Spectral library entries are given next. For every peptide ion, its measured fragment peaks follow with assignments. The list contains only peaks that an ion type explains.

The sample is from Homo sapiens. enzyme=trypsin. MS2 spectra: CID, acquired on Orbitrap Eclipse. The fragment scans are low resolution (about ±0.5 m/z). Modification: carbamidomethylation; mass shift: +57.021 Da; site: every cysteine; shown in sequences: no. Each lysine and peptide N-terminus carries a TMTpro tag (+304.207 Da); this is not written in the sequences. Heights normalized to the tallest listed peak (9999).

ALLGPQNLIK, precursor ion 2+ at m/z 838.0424
  peak_mz 376.3, I 2937, ann b1
  peak_mz 451.4, I 9999, ann y1
  peak_mz 489.4, I 6044, ann b2
  peak_mz 564.4, I 3957, ann y2
  peak_mz 602.5, I 9560, ann b3
  peak_mz 603.4, I 2431, ann b3 13C
  peak_mz 659.5, I 5981, ann b4
  peak_mz 829.4, I 3676, ann parent-H2O++
  peak_mz 1016.7, I 5244, ann y6
  peak_mz 1073.7, I 9384, ann y7
  peak_mz 1074.7, I 6855, ann y7 13C
  peak_mz 1111.8, I 3108, ann b8
  peak_mz 1112.8, I 2304, ann b8 13C
  peak_mz 1186.8, I 4743, ann y8
  peak_mz 1187.8, I 2776, ann y8 13C
  peak_mz 1224.9, I 5356, ann b9
  peak_mz 1225.8, I 4140, ann b9 13C
  peak_mz 1299.9, I 2420, ann y9
Assignment confidence: 99%

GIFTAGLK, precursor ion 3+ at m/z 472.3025
  peak_mz 397.6, I 1654, ann y5++ or b5++
  peak_mz 417.4, I 1129, ann b6-H2O++
  peak_mz 426.3, I 5961, ann b6++
  peak_mz 451.4, I 9999, ann y1
  peak_mz 452.3, I 1921, ann y1 13C
  peak_mz 482.9, I 2566, ann b7++
  peak_mz 564.4, I 1328, ann y2
  peak_mz 565.4, I 646, ann y2 13C
  peak_mz 621.5, I 1483, ann y3
  peak_mz 723.5, I 313, ann b4
  peak_mz 851.5, I 2939, ann b6
  peak_mz 852.6, I 729, ann b6 13C
Assignment confidence: 99%